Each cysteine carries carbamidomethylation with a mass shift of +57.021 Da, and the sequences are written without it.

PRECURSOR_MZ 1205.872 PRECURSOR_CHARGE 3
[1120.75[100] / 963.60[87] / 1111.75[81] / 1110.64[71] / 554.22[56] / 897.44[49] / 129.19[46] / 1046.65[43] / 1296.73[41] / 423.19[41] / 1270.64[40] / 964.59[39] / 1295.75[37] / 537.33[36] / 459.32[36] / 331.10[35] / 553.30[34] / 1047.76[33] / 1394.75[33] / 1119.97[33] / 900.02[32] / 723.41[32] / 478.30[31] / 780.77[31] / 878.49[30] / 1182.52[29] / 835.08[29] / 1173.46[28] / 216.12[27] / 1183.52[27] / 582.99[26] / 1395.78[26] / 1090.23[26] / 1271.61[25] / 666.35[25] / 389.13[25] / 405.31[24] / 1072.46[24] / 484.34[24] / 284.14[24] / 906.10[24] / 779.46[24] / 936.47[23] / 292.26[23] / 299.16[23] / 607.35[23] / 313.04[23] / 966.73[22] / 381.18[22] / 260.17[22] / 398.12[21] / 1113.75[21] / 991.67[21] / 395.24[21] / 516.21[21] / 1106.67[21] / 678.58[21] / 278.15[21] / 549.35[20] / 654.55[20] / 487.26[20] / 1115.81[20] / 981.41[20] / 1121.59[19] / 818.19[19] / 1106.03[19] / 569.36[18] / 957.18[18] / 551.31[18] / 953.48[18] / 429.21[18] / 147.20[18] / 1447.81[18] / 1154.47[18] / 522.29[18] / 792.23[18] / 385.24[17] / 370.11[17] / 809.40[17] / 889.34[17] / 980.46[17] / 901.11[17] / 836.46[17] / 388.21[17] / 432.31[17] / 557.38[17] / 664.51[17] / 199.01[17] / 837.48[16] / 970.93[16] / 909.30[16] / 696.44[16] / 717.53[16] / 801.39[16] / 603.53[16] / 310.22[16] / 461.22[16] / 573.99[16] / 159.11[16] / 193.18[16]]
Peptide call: KSDGVFSDTSSAIVPSTHMPDANPEFSSGEMQMK as its M+1 isotope (confidence 75%); else KSDGVFSDTSSAIVPSTHMPDAN(+0.98)PEFSSGEMQMK (confidence 10%)
Fragment matches for the leading candidate: y1 147.20; y2 278.15; y4 537.33; y5 666.35; y6 723.41; y8 897.44; y11 1270.64; y27++ 1447.81; b2 216.12; b3 331.10; b4 388.21; b5 487.26; b8 836.46; b12 1182.52; b13 1295.75; b14 1394.75; b18++ 909.30; y1-H2O 129.19; y2-H2O 260.17; y16++ or b18-H2O++ 900.02; y10 or b23++ 1173.46; b12 13C 1183.52; y11 13C 1271.61; b14 13C 1395.78

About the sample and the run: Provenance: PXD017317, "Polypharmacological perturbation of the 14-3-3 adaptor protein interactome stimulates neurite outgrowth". Sample: Rattus norvegicus. Sample details: material: cortical neuron lysate; time: 7 days in vitro; extract: GST-14-3-3 epsilon pull-down. The digesting enzyme was trypsin. The instrument in this experiment was Orbitrap Fusion. MS2 resolution: low (0.5 m/z tolerance).